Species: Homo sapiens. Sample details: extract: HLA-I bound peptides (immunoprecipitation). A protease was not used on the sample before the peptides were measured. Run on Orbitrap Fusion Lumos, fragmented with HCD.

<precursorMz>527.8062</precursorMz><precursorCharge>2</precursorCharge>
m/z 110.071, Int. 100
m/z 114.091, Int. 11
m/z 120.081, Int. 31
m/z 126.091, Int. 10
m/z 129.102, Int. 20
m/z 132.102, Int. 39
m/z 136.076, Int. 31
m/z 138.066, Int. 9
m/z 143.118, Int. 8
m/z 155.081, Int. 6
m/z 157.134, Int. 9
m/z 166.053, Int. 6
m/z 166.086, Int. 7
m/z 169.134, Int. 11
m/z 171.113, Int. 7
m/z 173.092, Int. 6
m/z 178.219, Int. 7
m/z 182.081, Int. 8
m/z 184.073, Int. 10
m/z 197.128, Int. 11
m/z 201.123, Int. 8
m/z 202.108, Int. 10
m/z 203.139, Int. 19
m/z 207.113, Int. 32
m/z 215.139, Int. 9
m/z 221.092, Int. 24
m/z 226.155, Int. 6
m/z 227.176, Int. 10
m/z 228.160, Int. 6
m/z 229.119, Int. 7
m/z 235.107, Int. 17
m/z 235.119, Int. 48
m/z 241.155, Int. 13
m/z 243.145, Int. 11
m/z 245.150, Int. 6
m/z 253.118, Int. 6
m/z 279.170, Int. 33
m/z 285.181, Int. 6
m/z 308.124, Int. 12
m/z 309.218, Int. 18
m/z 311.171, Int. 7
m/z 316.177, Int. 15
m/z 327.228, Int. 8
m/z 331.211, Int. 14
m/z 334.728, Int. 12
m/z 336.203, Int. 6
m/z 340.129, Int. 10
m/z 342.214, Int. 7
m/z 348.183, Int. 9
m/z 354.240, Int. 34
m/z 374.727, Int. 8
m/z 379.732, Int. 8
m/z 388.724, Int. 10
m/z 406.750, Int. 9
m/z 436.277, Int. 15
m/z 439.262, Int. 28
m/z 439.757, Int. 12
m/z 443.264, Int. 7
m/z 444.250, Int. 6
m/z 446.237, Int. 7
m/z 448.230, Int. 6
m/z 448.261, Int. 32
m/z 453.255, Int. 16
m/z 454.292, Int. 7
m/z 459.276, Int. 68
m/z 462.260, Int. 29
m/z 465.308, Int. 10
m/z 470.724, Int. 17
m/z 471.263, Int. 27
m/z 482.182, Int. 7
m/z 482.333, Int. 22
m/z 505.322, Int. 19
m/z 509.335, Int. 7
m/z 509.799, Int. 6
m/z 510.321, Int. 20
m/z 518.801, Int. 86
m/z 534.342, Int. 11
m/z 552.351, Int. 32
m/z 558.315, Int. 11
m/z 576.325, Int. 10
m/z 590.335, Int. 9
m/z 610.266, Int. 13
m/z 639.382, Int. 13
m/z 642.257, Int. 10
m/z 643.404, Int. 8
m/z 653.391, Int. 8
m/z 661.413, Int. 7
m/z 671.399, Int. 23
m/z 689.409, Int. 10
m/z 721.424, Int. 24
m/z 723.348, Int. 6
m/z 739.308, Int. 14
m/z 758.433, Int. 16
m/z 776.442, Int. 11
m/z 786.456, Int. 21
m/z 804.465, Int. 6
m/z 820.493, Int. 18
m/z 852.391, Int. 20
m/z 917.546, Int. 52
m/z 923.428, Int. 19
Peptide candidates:
  HPVNKISFI [very high, 99%]
Mods: none | Calculated mass: 1053.5971 Da | Error: +0.7 ppm | Backbone bonds with an ion: 8 of 8 | Protein: Disabled homolog 2 (DAB2, P98082) | Protein positions: 116-124 | Taxon: Homo sapiens
Labelled peaks: 110.071 [imm(H)], 114.091 [y1-H2O], 120.081 [imm(F)], 132.102 [y1], 169.134 [int. PV-CO], 197.128 [int. PV], 201.123 [int. IS], 207.113 [int. SF-CO], 235.107 [int. SF], 235.119 [b2], 243.145 [int. NK], 279.170 [y2], 311.171 [int. PVN], 316.177 [b3-H2O], 336.203 [b6-H2O 2+], 342.214 [int. VNK], 388.724 [b7 2+], 443.264 [int. NKIS], 448.230 [b4], 453.255 [b8-H2O 2+], 459.276 [y8 2+], 462.260 [b8 2+], 518.801 [precursor-H2O 2+], 552.351 [int. PVNKI], 558.315 [b5-H2O], 576.325 [b5], 639.382 [int. PVNKIS], 661.413 [a6], 671.399 [b6-H2O], 689.409 [b6], 721.424 [y6], 758.433 [b7-H2O], 776.442 [b7], 820.493 [y7], 917.546 [y8]
Likely co-fragmented peptide: IPHM(+15.99)DIEAL (2+, m/z 527.77): 203.139 [y2], 610.266 [b5], 723.348 [b6], 852.391 [b7], 923.428 [b8]